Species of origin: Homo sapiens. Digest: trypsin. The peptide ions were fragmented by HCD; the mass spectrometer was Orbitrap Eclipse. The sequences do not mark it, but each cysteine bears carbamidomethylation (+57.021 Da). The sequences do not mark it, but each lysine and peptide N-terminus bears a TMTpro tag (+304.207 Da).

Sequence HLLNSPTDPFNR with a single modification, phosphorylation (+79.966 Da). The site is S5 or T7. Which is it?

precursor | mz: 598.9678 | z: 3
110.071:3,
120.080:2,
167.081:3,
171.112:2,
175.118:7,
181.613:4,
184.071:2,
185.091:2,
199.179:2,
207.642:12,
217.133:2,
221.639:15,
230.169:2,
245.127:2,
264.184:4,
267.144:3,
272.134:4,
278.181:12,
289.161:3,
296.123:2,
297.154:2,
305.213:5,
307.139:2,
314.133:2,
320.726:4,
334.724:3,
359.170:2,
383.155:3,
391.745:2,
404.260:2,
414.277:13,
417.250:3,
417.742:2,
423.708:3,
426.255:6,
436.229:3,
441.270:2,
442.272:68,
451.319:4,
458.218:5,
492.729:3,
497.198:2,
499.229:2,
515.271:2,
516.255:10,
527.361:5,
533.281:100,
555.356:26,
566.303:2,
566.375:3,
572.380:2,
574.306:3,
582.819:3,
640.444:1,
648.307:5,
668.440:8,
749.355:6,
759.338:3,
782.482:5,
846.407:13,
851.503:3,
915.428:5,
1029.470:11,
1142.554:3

The signal assigned to y7++ at 423.708, y6 at 749.355 and y7 at 846.407 is compatible with S5 and not with T7. HLLNS[Phospho]PTDPFNR, with S5 as the site.

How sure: confident
Peak annotations:
y1 175.118
y2 289.161
y3 436.229
y4 533.281
y4++ 267.144
y5 648.307
y6 749.355
y7 846.407
y7++ 423.708
b1 442.272
b1++ 221.639
b2 555.356
b2++ 278.181
b3 668.440
b3++ 334.724
b4 782.482
b4++ 391.745
y2-NH3 272.134
y4-H2O 515.271
y4-NH3 516.255
y8-H3PO4 915.428
y8-H3PO4++ 458.218
y9-H3PO4 1029.470
y10-H3PO4 1142.554
b5-H3PO4 851.503
b5-H3PO4++ 426.255
b8-H3PO4++ 582.819
a1 414.277
a2 527.361
a3 640.444
prec-H3PO4+++ 566.303
internal-PF-CO 217.133
internal-PF 245.127
internal-PTD-H2O 296.123
internal-PTD 314.133
internal-PFN 359.170
immonium H 110.071
immonium F 120.080
cleaved tag 305.213